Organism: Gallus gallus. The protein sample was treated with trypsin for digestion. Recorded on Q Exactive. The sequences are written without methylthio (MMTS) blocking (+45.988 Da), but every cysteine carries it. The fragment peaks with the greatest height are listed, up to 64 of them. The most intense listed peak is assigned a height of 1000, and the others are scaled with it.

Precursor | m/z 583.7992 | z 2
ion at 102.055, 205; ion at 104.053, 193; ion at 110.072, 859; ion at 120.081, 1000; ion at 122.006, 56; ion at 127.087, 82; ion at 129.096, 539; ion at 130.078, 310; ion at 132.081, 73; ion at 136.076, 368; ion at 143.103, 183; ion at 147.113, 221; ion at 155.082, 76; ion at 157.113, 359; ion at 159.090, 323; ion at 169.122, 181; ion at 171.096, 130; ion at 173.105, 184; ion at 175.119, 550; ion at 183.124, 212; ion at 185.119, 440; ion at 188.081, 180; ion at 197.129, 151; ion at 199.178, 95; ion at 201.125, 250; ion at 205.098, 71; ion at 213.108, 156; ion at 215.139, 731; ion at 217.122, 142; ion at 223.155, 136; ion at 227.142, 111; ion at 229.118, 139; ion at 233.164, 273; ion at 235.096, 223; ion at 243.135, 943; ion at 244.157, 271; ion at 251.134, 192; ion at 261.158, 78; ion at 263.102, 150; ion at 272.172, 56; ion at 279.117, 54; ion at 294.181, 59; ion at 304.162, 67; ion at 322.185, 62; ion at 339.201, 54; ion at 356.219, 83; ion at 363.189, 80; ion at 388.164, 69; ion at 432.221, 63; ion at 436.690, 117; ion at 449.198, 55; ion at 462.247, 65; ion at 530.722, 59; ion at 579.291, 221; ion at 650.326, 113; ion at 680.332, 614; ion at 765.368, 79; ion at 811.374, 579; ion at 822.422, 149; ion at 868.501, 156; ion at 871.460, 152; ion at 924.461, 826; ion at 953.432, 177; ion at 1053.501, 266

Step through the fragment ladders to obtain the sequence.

A precursor at m/z 583.7992 with charge 2+ means a neutral mass of 1165.584 Da.

From a start of water plus a proton (19.018), the y ions read from the C-terminal end:
y1 175.119: +156.101 = R
y2 304.162: +129.043 = E
y3 432.221: +128.059 = Q
y4 579.291: +147.070 = F
y5 680.332: +101.041 = T
y6 811.374: +131.042 = M
y7 924.461: +113.087 = L/I
y8 1053.501: +129.040 = E
Last y -> MH+ (whole peptide): 113.09 = L/I

b series | from N-terminus | start H+ (1.007):
b2 243.135: +242.128 = a gap consistent with E + L/I, or K + N
b3 356.219: +113.084 = L/I

The peptide comes out as IELMTFQER, calculated mass 1165.580 Da. The mass differences alone cannot distinguish L from I.

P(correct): 99%
Fragment ions:
- 120.081: immonium F
- 243.135: b2
- 924.461: y7
- 215.139: a2
- 680.332: y5
- 811.374: y6
- 175.119: y1
- 1053.501: y8
- 579.291: y4
- 102.055: immonium E
- 104.053: immonium M
- 356.219: b3
- 304.162: y2
- 432.221: y3